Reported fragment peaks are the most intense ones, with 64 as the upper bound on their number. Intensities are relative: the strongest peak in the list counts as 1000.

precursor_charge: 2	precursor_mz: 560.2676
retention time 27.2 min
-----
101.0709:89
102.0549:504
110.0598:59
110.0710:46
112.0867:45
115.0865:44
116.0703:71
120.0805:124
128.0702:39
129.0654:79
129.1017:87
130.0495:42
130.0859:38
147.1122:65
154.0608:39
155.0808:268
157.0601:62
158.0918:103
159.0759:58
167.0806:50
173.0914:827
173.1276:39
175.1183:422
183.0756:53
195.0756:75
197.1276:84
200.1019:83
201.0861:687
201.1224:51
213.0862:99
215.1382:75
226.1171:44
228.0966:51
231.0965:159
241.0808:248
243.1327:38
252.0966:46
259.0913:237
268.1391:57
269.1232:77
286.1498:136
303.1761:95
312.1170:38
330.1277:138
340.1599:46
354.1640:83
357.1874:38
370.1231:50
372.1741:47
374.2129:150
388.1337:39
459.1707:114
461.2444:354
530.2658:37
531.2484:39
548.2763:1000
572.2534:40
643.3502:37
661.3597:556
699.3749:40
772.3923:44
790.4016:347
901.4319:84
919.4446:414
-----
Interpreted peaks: y1 +R 175.1183; y2 +Q 303.1761; y3 +A 374.2129; y4 +S 461.2444; y5 +S 548.2763; y6 +L 661.3597; y7 +E 790.4016; y8 +E 919.4446; b2 +AE 201.0861; b3 +E 330.1277; b4 +E 459.1707; b5 +L 572.2534; y1-NH3 158.0918; y2-NH3 286.1498; y3-NH3 357.1874; y5-H2O 530.2658; y5-NH3 531.2484; y6-H2O 643.3502; y7-H2O 772.3923; y8-H2O 901.4319; b2-H2O 183.0756; b3-H2O 312.1170; a2 173.0914; int SA 159.0759; int LS-CO 173.1276; int AQ 200.1019; int LS 201.1224; int EL-CO 215.1382; int EE-CO 231.0965; int EE-H2O 241.0808; int EL 243.1327; int EE 259.0913; int EEL-H2O 354.1640; int EEE-H2O 370.1231; int EEL 372.1741; int EEE 388.1337; Q immonium 101.0709; E immonium 102.0549; R-NH3 immonium 112.0867
Proposed peptide: AEEELSSAQR
Est. probability: 99%
Lower-ranked matches: none
Modifications: none | Chemical formula: C44H74N14O20 | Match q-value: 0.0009 | Protein match: Bm13903 (Bm13903, A0A0H5SA45) | Protein positions: 190-199 | Neutral mass: 1118.521 Da | Order not fixed by the main ion series: A1-E2

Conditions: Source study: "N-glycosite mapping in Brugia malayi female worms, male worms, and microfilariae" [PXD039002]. Sample origin: Brugia malayi. Conditions of this sample: material: microfilariae; time: microfilariae; treatment: PNGase F deglycosylation in 18O water; extract: total tryptic peptides (no enrichment). Cleavage enzyme: trypsin. Note that the data were acquired on Q Exactive with HCD fragmentation.